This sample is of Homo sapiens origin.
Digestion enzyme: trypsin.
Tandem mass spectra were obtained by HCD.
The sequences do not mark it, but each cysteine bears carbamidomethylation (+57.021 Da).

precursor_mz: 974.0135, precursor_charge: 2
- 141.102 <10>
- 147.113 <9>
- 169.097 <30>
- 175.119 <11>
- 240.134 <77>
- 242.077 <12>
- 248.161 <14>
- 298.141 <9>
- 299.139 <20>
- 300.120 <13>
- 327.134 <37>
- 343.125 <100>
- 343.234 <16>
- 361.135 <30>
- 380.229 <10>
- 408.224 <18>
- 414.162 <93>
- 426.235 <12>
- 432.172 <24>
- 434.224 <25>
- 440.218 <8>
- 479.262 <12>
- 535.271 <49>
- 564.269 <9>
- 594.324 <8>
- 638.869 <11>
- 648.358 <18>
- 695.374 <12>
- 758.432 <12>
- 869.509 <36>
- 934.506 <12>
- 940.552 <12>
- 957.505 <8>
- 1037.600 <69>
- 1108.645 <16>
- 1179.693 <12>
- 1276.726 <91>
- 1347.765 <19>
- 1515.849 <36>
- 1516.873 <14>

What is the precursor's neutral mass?
It comes to 1946.012 Da, via (m/z − 1.00728) × 2.

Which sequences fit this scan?
* (carb)-SETAPAAPAAPAPAEKTPVK	99%

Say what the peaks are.
343.125 (b(3)-18), 414.162 (b(4)-18), 1276.726 (y(13)), 240.134 (internal APA), 1037.600 (y(10)), 869.509 (y(8)), 1515.849 (y(16)), 361.135 (b(3)), 169.097 (internal AP), 432.172 (b(4)), 1347.765 (y(14)), 408.224 (internal PAAPA), 343.234 (y(3)), 1108.645 (y(11)), 242.077 (b(2)-18), 426.235 (internal PAEK), 479.262 (internal PAAPAA), 758.432 (y(16)^2), 940.552 (y(9)), 638.869 (y(13)^2), 141.102 (internal AP-28), 147.113 (y(1)), 298.141 (internal PAE), 594.324 (internal PAPAEK)

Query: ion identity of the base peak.
Ion: b(3)-18. m/z: 343.125. Corresponds to the first 3 residues (SET), charge 1+ after loss of water.

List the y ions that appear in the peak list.
y1, y3, y8, y9, y10, y11, y13, y14 and y16.

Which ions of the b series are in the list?
b3 and b4.